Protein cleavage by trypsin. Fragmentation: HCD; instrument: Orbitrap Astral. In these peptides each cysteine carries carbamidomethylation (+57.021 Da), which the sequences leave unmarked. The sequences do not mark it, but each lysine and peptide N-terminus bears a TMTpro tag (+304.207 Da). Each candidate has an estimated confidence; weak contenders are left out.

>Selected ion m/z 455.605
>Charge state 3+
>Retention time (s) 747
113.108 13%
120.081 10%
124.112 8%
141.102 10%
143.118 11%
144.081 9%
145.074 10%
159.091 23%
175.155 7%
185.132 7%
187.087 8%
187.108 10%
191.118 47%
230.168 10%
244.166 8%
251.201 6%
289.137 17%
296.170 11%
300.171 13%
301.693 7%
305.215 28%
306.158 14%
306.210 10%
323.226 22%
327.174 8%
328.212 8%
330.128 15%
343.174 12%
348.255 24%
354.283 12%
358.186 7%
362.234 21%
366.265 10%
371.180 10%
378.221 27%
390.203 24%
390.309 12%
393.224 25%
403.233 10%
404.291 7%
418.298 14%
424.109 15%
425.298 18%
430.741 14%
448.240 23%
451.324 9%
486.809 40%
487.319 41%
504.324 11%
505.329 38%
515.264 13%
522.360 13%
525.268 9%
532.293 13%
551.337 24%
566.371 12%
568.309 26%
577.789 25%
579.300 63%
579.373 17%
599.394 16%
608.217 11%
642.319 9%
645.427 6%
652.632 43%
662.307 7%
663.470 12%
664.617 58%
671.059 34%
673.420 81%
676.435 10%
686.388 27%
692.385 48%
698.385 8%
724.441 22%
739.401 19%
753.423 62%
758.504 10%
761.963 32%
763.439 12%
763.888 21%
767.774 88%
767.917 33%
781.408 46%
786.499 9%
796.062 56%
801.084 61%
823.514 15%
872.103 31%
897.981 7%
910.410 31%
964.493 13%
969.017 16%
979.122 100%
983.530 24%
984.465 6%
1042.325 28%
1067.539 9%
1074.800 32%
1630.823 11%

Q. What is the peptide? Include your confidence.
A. LSPALWFAR (99%)

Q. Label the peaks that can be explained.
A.
- imm. F, 120.08
- imm. W, 159.09
- whole tag, 305.22
- a1, 390.31
- y3, 393.22
- b1, 418.30
- y7(2+), 430.74
- b2-H2O, 487.32
- b2, 505.33
- y4, 579.30
- a4, 645.43
- b4, 673.42
- y5, 692.39
- a5, 758.50
- b5, 786.50

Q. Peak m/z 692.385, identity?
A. m/z 692.385 is due to y5, that is, the last 5 residues (LWFAR), charge 1+.